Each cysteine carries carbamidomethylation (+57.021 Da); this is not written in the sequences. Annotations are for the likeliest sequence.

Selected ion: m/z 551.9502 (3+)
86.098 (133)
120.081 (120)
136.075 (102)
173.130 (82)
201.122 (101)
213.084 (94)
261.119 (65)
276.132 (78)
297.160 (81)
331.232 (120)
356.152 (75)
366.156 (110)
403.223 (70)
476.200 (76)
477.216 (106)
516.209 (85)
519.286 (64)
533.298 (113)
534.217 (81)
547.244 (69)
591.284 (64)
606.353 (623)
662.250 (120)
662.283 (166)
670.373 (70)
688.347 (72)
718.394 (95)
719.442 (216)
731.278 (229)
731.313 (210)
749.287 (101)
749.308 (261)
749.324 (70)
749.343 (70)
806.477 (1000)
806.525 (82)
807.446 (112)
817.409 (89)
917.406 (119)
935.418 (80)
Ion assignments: y3 = 331.232; y5 = 606.353; y6 = 719.442; y7 = 806.477; b2 = 213.084; b5 = 534.217; b6 = 662.283; b7 = 749.308; b9 = 935.418; b5-H2O = 516.209; b7-H2O = 731.313; b9-H2O = 917.406; int(SL) = 201.122; int(FQ) = 276.132; immonium L/I = 86.098; immonium F = 120.081; immonium Y = 136.075
ID: DPYTGQSVSLFQALK
Match probability: 99%
Other possibilities: none found
Monoisotopic mass: 1652.8410 Da
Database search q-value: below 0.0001
Protein: Plectin (PLEC, Q15149)
Location: 3244-3258
Protein's organism: Homo sapiens
Neutral mass: 1652.829 Da

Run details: Species of origin: Homo sapiens. Tryptic digest of 4 µg cell lysate injected directly on a 2 m, 100 µm i.d. monolithic silica C18 capillary column; 8 h gradient at 500 nL/min; TripleTOF 5600; UniProt search, 1% FDR. The protein sample was treated with trypsin for digestion. Data were collected on TripleTOF 5600.